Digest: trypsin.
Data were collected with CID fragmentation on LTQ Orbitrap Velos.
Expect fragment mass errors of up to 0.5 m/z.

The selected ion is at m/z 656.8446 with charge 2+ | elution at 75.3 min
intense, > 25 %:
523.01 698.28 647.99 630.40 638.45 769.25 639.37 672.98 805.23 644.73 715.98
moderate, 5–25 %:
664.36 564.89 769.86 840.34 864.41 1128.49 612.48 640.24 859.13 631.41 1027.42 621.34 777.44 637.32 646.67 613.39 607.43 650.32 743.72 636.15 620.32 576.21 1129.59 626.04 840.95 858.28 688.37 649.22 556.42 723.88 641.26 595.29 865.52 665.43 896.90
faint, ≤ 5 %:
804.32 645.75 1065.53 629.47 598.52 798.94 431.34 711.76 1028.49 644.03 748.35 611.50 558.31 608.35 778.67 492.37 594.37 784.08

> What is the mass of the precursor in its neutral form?
The value is 1311.675 Da, the product of (m/z − 1.00728) and 2.

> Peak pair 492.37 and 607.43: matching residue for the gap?
Taking the difference yields 115.06, in agreement with aspartate (D), residue mass 115.03.

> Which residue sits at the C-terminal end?
Residue: lysine (K).

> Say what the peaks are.
parent-H2O^2 647.99
y6 664.36
y10^2 564.89
y8 864.41
y10 1128.49
y11-H2O^2 612.48
y9 1027.42
y11^2 or a6 621.34
y7 777.44
y5 607.43
y10 isotope 1129.59
b7-H2O 688.37
y8 isotope 865.52
y6 isotope 665.43
b10 1065.53
b4-H2O 431.34
y9 isotope 1028.49
y5 isotope 608.35
y4 492.37

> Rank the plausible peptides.
AITYSIGDMLTK
Match confidence: very high
Could also be: none close